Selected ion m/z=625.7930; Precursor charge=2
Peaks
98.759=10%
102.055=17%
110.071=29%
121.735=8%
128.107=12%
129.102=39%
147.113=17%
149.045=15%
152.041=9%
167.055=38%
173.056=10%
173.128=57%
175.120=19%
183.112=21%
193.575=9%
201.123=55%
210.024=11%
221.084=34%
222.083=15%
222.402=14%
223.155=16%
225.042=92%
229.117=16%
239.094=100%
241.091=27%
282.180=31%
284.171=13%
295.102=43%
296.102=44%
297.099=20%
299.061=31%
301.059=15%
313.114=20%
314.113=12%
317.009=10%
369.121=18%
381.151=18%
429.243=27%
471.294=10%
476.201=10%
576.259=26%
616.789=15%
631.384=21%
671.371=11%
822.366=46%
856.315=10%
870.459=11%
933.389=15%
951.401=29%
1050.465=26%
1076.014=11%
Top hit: VTVESQC[Carbamidomethyl]YHK [99%]
Chemical formula: C53H83N15O18S | Precursor error: -3.7 ppm | Bond coverage: 6 of 9 | Residues the ladder does not order: S5-Y8
Fragment annotation: a2 173.128, b2 201.123, y6 822.366, y1-H2O 129.102, b3-H2O 282.180, y7 951.401, imm. H 110.071, y8 1050.465, y9^2+ 576.259, b2-H2O 183.112, y1 147.113, imm. E 102.055, y7-H2O 933.389, p-H2O^2+ 616.789, y2 284.171, y7^2+ 476.201

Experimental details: Species: Arabidopsis thaliana. The protease used was trypsin.